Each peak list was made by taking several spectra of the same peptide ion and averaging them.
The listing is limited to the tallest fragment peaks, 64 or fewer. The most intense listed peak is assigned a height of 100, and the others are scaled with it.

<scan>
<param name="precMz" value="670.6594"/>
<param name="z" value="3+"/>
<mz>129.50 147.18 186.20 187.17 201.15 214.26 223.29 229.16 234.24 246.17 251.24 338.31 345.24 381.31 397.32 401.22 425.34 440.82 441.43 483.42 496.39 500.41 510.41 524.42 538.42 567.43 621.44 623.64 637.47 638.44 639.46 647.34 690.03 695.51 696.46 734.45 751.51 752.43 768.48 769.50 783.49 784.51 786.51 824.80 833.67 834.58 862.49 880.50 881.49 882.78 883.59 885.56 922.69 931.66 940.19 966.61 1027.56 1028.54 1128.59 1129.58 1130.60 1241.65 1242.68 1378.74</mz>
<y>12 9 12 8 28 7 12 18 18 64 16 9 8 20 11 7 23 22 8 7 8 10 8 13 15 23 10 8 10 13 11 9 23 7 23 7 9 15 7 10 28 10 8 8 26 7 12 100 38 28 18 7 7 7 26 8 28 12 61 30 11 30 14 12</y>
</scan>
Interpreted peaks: 880.50 (y8), 246.17 (b2), 1128.59 (y10), 881.49 (y8 13C), 1241.65 (y11), 1129.58 (y10 13C), 783.49 (y7), 1027.56 (y9), 940.19 (y17++), 833.67 (y15++), 690.03 (y12++), 567.43 (y5), 696.46 (y6), 440.82 (y8++), 381.31 (y3), 229.16 (b2-NH3), 234.24 (y2), 752.43 (b7-NH3), 1242.68 (y11 13C), 862.49 (y8-H2O), 1028.54 (y9 13C), 1378.74 (y12), 621.44 (y11++), 784.51 (y7 13C), 769.50 (b7), 147.18 (y1), 345.24 (b3), 510.41 (y4), 483.42 (b9-H2O++)
Call: MNVSSLHITFPSEGEFSK, probability 99%
Mods: none
Residues whose order the peaks leave open: S4-L6

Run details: The sample was obtained from Zea mays. The technique used to fragment the peptides was HCD. Fragment masses are of low resolution, good to about 0.5 m/z.